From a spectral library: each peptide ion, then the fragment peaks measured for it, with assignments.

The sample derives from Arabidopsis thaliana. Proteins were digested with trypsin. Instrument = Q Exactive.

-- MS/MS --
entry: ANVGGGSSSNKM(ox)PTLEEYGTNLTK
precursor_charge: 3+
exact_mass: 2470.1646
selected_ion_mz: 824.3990
# mass, RA, assignment
457.281, 4, y4-H2O
549.283, 3, 
576.342, 3, y5
633.360, 15, y6
675.304, 4, 
683.357, 7, y12(2+)
743.759, 4, 
758.348, 3, 
771.876, 4, 
774.373, 3, 
784.415, 8, 
796.423, 19, y7
822.344, 7, 
857.421, 3, 
921.446, 9, y16(2+)
925.458, 21, y8
959.457, 5, b11
965.478, 4, 
1025.465, 4, 
1034.011, 11, 
1036.998, 12, y19(2+)
1053.009, 25, 
1054.508, 45, y9
1062.017, 51, y21-CH4SO(2+)
1065.502, 16, y20(2+)
1085.006, 22, y21-H2O(2+)
1094.019, 100, y21(2+)
1106.493, 10, b12
1111.548, 9, y22-CH4SO(2+)
1143.546, 18, y22(2+)
1167.596, 30, y10
1347.682, 8, y12-H2O
1365.698, 76, y12
1512.738, 20, y13
Reliability: firm, 99%

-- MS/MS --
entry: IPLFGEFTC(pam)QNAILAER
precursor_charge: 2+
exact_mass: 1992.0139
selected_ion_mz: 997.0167
# mass, RA, assignment
358.204, 8, 
375.189, 6, 
389.188, 4, 
443.306, 6, 
456.161, 4, 
488.292, 11, y4
490.312, 5, 
512.303, 3, 
544.276, 6, internal PLFGE
545.888, 3, 
662.468, 3, 
686.305, 3, 
711.850, 4, 
718.859, 3, 
786.452, 6, y7
797.323, 5, 
819.285, 6, 
836.308, 3, 
843.408, 4, 
859.415, 4, 
878.442, 6, 
914.507, 6, y8
932.463, 7, 
940.476, 28, y16(2+)
1088.548, 24, y9
1189.604, 36, y10
1336.670, 45, y11
1465.719, 20, y12
1506.771, 7, 
1522.745, 100, y13
1669.810, 95, y14
1782.897, 50, y15
Reliability: good, 90%